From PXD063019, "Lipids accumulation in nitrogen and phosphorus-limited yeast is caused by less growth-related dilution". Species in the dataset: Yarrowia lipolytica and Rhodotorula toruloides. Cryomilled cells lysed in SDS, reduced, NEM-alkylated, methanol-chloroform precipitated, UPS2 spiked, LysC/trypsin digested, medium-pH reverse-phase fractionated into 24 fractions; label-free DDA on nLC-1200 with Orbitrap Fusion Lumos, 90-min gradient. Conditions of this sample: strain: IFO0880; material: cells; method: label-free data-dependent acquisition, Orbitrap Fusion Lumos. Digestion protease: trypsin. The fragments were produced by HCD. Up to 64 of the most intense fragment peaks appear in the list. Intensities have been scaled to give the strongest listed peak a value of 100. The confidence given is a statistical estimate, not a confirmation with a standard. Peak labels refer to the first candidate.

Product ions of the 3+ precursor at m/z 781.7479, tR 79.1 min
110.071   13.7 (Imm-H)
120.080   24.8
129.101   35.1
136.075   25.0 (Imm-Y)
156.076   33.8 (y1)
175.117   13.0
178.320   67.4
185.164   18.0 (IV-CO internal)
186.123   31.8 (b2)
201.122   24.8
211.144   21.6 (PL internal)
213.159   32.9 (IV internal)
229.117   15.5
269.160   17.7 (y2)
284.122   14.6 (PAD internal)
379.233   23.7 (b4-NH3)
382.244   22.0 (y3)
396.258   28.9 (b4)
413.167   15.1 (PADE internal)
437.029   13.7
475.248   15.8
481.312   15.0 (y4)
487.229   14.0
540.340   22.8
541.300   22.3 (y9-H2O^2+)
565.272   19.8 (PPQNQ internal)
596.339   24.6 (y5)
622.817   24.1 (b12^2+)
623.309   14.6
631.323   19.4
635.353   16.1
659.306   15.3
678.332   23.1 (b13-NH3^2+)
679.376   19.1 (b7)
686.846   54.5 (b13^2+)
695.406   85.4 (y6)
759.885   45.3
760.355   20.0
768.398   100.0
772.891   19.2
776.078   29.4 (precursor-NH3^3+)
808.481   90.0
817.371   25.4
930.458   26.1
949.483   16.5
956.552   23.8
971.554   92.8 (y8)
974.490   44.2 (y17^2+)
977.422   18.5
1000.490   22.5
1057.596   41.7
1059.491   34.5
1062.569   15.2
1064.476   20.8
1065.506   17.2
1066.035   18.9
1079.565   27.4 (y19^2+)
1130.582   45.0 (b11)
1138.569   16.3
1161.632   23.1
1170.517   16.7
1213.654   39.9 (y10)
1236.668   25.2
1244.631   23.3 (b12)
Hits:
  GKPLPADEPPQNQYIVDVLLH 99%
Mods: none
Chemical formula: C107H167N27O32
Theoretical neutral mass: 2342.2270 Da
Precursor mass error: -2.2 ppm
Explained intensity: 48%
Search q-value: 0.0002
Neutral mass: 2342.222 Da
Residues the ladder does not order: G1-K2, P3-L4, P5-D7, E8-Q11, Y14-I15